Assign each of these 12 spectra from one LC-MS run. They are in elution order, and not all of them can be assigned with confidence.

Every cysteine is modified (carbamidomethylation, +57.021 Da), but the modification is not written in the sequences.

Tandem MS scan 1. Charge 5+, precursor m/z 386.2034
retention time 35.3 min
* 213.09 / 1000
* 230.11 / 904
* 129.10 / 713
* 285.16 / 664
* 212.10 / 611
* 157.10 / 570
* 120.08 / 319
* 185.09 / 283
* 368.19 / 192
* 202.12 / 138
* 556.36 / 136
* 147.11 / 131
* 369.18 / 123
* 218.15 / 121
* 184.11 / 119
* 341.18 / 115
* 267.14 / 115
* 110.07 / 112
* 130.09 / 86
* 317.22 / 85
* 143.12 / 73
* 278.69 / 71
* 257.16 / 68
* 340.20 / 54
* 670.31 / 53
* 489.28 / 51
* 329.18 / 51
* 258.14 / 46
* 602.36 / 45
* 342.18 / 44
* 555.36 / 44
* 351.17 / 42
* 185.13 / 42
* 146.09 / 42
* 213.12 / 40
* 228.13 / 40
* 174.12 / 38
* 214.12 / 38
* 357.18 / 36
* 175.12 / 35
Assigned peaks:
110.07  imm. H
120.08  imm. F
129.10  y1-H2O+
130.09  y1-NH3+
147.11  y1+
218.15  y2+
317.22  y3+
First choice: FKENSEHPDKVDALVAK
Certainty: low
Lower-ranked matches: nothing close
Observed mass: 1925.981 Da

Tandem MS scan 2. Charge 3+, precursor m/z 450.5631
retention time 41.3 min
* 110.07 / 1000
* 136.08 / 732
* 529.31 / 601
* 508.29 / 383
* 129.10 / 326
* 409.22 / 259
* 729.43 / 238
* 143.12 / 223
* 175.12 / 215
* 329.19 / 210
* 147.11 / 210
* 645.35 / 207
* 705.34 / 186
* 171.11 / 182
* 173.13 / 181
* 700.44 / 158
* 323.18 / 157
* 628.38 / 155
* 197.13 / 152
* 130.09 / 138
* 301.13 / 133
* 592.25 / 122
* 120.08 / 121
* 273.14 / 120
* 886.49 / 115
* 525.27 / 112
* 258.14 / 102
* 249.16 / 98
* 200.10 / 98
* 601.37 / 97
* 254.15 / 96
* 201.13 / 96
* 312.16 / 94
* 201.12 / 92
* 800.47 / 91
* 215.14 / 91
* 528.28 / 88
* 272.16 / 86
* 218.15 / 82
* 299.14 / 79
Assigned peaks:
110.07  imm. H
136.08  imm. Y
175.12  y1+
273.14  a2+
301.13  b2+
323.18  y5++
409.22  y3+
508.29  y4+
592.25  b5+
645.35  y5+
705.34  b6+
886.49  y8+
First choice: HYYGALHVYAR
Certainty: high
Lower-ranked matches: nothing close
Modified residues: none; Theoretical neutral mass: 1348.6677 Da; Explained intensity: 46%; Protein match: Uncharacterized protein (GEV33_014425, A0A8J6H507); Observed mass: 1348.667 Da

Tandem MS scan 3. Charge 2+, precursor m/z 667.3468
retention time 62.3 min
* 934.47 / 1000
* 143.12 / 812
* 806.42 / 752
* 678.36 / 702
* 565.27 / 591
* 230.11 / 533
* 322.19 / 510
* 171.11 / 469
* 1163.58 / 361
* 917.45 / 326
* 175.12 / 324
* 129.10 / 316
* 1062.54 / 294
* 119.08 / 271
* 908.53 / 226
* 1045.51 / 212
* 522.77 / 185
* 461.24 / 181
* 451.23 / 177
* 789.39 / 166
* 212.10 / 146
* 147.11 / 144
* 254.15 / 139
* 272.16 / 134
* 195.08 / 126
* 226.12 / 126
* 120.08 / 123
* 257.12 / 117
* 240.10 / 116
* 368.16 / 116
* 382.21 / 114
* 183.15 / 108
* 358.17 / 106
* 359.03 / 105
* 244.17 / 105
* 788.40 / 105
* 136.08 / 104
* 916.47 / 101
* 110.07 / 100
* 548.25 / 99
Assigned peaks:
120.08  imm. F
143.12  a2+
171.11  b2+
175.12  y1+
212.10  internal TQ-H2O
230.11  internal TQ
244.17  a3+
254.15  b3-H2O+
257.12  internal QQ
272.16  b3+
322.19  y2+
358.17  internal TQQ
382.21  b4-H2O+
451.23  y3+
522.77  y8-H2O++
548.25  y4-NH3+
565.27  y4+
678.36  y5+
788.40  y6-H2O+
789.39  y6-NH3+
806.42  y6+
917.45  y7-NH3+
934.47  y7+
1045.51  y8-NH3+
1062.54  y8+
1163.58  y9+
First choice: GITQQQLNEFR
Certainty: high
Lower-ranked matches: nothing close
Modified residues: none; Theoretical neutral mass: 1332.6786 Da; Explained intensity: 80%; Protein match: Alpha-actinin, sarcomeric (GEV33_004928, A0A8J6LF96); Observed mass: 1332.679 Da

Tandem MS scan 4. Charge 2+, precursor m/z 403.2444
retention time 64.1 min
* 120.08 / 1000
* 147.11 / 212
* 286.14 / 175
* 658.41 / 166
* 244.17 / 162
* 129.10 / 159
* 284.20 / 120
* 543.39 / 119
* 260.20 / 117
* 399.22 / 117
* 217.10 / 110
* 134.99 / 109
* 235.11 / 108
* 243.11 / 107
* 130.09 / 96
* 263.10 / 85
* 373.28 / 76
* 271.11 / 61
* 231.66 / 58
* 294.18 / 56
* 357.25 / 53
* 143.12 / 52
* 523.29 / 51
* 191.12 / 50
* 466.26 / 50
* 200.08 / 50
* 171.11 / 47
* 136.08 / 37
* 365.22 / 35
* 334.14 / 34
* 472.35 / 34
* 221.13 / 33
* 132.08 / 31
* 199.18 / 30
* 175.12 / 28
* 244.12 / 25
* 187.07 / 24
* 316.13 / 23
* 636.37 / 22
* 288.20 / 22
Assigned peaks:
120.08  imm. F
129.10  y1-H2O+
130.09  y1-NH3+
143.12  internal AV-CO
147.11  y1+
171.11  internal AV
187.07  internal DA
235.11  a2+
260.20  y2+
263.10  b2+
284.20  internal AVL
286.14  internal DAV
316.13  b3-H2O+
334.14  b3+
373.28  y3+
399.22  internal DAVL
472.35  y4+
543.39  y5+
658.41  y6+
First choice: FDAVLIK
Certainty: high
Lower-ranked matches: nothing close
Modified residues: none; Theoretical neutral mass: 804.4745 Da; Explained intensity: 70%; Protein match: Peptidase S1 domain-containing protein (GEV33_011438, A0A8J6LFW3); Observed mass: 804.474 Da

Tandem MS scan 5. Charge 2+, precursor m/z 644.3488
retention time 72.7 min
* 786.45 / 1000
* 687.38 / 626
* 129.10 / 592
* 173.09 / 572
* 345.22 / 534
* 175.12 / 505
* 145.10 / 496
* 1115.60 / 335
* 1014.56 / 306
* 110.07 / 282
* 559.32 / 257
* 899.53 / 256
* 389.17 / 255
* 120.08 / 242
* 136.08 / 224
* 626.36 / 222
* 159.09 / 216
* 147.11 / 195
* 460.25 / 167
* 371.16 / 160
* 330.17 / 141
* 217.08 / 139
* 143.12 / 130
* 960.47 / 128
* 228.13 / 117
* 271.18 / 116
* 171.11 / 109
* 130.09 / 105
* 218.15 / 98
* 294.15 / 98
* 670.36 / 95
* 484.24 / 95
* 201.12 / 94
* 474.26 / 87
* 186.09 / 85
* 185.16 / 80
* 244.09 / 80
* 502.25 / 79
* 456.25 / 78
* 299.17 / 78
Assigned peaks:
143.12  internal GL-CO
145.10  a2+
171.11  internal GL
173.09  b2+
175.12  y1+
217.08  internal TD
228.13  internal VQ
271.18  y2-NH3+
330.17  internal TDI
345.22  y3+
371.16  b4-H2O+
389.17  b4+
460.25  y4+
474.26  a5+
484.24  b5-H2O+
502.25  b5+
559.32  y5+
670.36  y6-NH3+
687.38  y6+
786.45  y7+
899.53  y8+
1014.56  y9+
1115.60  y10+
First choice: TATDIVQVDGLR
Certainty: high
Lower-ranked matches: nothing close
Modified residues: none; Theoretical neutral mass: 1286.6830 Da; Explained intensity: 69%; Observed mass: 1286.683 Da

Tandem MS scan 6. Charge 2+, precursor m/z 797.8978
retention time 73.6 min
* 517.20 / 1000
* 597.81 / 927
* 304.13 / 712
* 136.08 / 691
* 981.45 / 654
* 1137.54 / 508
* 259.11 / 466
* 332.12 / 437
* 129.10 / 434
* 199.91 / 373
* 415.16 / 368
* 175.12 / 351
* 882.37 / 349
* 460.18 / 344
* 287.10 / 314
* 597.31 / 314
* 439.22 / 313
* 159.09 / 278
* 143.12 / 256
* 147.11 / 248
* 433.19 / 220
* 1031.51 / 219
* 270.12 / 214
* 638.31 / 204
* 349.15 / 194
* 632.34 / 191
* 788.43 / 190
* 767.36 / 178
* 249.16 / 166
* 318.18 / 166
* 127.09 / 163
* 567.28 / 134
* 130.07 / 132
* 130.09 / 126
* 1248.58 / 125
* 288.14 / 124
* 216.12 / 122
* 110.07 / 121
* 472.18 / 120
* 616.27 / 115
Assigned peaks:
129.10  y1-H2O+
130.09  y1-NH3+
136.08  imm. Y
147.11  y1+
159.09  imm. W
270.12  b2-H2O+
288.14  b2+
318.18  y3+
433.19  b3-H2O+
632.34  y6+
788.43  y8+
1031.51  y10+
First choice: WTYINEGVTNVNGK
Certainty: fairly high
Lower-ranked matches: nothing close
Modified residues: none; Theoretical neutral mass: 1593.7787 Da; Explained intensity: 25%; Protein match: hydroxyisourate hydrolase (GEV33_005364, A0A8J6HN30); Observed mass: 1593.781 Da

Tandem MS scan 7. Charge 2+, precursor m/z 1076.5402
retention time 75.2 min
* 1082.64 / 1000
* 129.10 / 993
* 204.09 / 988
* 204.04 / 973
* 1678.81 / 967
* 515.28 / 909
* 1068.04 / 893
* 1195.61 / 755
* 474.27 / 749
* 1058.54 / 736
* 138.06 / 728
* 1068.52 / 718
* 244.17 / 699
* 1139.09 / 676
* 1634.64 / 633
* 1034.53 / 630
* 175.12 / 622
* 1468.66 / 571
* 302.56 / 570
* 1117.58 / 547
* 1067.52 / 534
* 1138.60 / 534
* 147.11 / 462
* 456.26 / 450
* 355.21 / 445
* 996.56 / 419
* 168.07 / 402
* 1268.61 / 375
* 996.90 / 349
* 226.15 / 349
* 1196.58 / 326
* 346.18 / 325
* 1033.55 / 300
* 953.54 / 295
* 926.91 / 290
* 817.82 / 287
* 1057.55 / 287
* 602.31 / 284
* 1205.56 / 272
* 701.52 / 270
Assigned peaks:
129.10  y1-H2O+
147.11  y1+
226.15  b2+
244.17  y2+
346.18  internal PFT
355.21  b3-H2O+
456.26  b4-H2O+
474.27  b4+
515.28  y5+
602.31  y6+
1067.52  prec-H2O++
1468.66  y13+
1678.81  y15+
First choice: KPFTPIGFNYEQQSPSSPK
Certainty: fairly high
Lower-ranked matches: nothing close
Modified residues: none; Theoretical neutral mass: 2151.0637 Da; Explained intensity: 34%; Protein match: Moesin/ezrin/radixin homolog 1 (GEV33_008956, A0A8J6LA58); Observed mass: 2151.066 Da

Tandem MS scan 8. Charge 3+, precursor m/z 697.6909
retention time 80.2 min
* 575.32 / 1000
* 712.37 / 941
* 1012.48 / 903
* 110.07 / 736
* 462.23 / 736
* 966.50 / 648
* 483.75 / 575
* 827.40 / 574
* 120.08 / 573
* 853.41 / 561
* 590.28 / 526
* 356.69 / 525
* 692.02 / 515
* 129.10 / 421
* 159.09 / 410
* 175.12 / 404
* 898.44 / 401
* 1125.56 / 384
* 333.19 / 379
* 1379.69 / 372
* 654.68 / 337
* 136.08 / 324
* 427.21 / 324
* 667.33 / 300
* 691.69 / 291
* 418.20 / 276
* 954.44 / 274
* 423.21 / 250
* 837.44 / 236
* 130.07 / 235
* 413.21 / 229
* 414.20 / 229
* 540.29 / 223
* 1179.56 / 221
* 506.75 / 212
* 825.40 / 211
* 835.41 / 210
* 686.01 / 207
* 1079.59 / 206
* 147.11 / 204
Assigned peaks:
110.07  imm. H
120.08  imm. F
159.09  imm. W
175.12  y1+
333.19  y3+
356.69  y6++
414.20  y7++
418.20  b6-H2O++
423.21  b3+
427.21  b6++
462.23  y4+
483.75  b7++
506.75  y9++
540.29  b8++
575.32  y5+
654.68  y16+++
667.33  b5+
691.69  prec-H2O+++
692.02  prec-NH3+++
712.37  y6+
827.40  y7+
853.41  b6+
898.44  y8+
966.50  b7+
1012.48  y9+
1079.59  b8+
1125.56  y10+
1379.69  b11+
First choice: EHRPFWLLNADHIEASR
Certainty: high
Lower-ranked matches: nothing close
Modified residues: none; Theoretical neutral mass: 2090.0446 Da; Explained intensity: 80%; Protein match: Nipped-B protein (GEV33_009693, A0A8J6HFA6); Observed mass: 2090.051 Da

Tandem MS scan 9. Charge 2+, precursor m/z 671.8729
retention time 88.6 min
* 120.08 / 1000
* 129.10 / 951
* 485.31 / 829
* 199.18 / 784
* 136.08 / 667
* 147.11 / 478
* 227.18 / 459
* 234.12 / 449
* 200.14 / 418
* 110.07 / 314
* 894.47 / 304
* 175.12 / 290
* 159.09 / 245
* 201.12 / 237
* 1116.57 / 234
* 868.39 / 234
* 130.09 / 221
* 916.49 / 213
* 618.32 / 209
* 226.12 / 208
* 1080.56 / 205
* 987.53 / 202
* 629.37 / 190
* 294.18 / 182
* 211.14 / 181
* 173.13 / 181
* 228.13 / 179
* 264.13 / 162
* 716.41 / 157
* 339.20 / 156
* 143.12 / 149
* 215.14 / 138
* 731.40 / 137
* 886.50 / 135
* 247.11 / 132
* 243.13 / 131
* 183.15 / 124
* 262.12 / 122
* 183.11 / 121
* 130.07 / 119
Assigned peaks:
129.10  y1-H2O+
130.09  y1-NH3+
147.11  y1+
159.09  imm. W
199.18  a2+
227.18  b2+
339.20  internal PQI
485.31  y4+
916.49  y8+
987.53  y9+
1116.57  y10+
First choice: LLEASSAWPQIK
Certainty: fairly high
Lower-ranked matches: nothing close
Modified residues: none; Theoretical neutral mass: 1341.7293 Da; Explained intensity: 40%; Protein match: Dipeptidyl peptidase 3 (GEV33_011931, A0A8J6HBS4); Observed mass: 1341.731 Da

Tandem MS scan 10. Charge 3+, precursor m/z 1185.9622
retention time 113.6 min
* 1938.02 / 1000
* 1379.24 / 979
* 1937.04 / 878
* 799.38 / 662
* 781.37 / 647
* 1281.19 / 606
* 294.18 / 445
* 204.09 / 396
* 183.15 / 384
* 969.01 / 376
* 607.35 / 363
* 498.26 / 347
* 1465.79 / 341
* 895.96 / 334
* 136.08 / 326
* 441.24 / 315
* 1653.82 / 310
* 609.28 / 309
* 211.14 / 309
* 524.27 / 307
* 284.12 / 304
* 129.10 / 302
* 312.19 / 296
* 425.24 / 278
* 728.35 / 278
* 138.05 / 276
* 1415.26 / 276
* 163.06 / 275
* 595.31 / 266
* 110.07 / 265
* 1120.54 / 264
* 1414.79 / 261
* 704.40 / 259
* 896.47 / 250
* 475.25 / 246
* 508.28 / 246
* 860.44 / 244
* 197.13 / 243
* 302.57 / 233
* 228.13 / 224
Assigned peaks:
129.10  y1-H2O+
284.12  b3+
294.18  internal PVP
312.19  internal PLT
425.24  internal PVVE
441.24  internal PLTE
475.25  y4+
498.26  b5+
609.28  b6-H2O+
728.35  b7+
781.37  b8-H2O+
799.38  b8+
969.01  y18++
1281.19  y24++
1379.24  y26++
1414.79  y27++
1937.04  y18+
First choice: ADPLTETAPVPVVETVPEPEPAKLVESSVVAQEK
Certainty: low
Lower-ranked matches: nothing close
Observed mass: 3554.865 Da

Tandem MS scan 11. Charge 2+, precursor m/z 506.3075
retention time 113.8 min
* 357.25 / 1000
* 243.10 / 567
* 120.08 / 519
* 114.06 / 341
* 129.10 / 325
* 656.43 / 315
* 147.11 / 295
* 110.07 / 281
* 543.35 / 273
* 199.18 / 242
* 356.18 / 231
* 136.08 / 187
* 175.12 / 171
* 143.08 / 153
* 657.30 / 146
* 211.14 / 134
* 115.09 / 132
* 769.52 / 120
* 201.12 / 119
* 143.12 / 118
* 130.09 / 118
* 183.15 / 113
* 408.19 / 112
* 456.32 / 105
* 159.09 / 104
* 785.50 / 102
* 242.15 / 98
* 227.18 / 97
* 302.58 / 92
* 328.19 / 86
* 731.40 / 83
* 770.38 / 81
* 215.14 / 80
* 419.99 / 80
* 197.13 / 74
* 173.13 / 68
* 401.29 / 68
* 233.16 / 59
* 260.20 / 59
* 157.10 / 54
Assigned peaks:
114.06  b1+
129.10  y1-H2O+
130.09  y1-NH3+
147.11  y1+
173.13  internal LS-CO
183.15  internal PL-CO
197.13  internal VP
199.18  internal LL-CO
201.12  internal LS
211.14  internal PL
227.18  internal LL
243.10  b2+
260.20  y2+
328.19  a3+
356.18  b3+
357.25  y3+
456.32  y4+
543.35  y5+
656.43  y6+
769.52  y7+
First choice: [+42.0106]-AELLSVPLK
Certainty: high
Lower-ranked matches: nothing close
Modified residues: acetylation on the N-terminus; Theoretical neutral mass: 1010.6012 Da; Explained intensity: 63%; Protein match: BRO1 domain-containing protein (GEV33_002812, A0A8J6LFQ9); Observed mass: 1010.600 Da

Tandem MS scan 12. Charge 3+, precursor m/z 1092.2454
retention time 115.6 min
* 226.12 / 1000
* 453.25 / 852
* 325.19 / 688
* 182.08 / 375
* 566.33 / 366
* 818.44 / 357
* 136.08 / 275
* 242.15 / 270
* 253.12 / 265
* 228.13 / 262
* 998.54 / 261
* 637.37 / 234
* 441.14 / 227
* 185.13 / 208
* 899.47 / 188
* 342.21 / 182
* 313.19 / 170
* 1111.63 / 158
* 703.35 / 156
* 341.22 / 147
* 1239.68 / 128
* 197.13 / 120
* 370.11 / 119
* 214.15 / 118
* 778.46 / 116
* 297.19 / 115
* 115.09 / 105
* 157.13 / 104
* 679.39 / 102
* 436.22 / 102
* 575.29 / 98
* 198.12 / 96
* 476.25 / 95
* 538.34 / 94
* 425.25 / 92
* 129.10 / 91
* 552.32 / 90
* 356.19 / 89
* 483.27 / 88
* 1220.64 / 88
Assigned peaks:
136.08  imm. Y
182.08  y1+
253.12  y2+
313.19  internal QLA
325.19  internal QPV
341.22  internal VLQ
356.19  internal NLQ
453.25  internal QVPQ
476.25  y4-H2O+
483.27  internal PTRQ
566.33  internal PQVQL
575.29  b5+
637.37  internal PQVQLA
679.39  internal PTRQPV
703.35  b6+
818.44  y7+
899.47  b8+
998.54  b9+
1111.63  b10+
1220.64  b23-NH3++
1239.68  b11+
First choice: GYPTRQPVVLQGTTGGYLNNLQVPQVQLAY
Certainty: fairly high
Lower-ranked matches: nothing close
Modified residues: none; Theoretical neutral mass: 3273.7146 Da; Explained intensity: 60%; Protein match: 56 kDa early-staged encapsulation-inducing protein (enp-2, Q9Y1W6); Observed mass: 3273.714 Da

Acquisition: Sample source (organism): Tenebrio molitor. Protease: trypsin. Mass spectrometer: Q Exactive HF. Fragmentation method: HCD.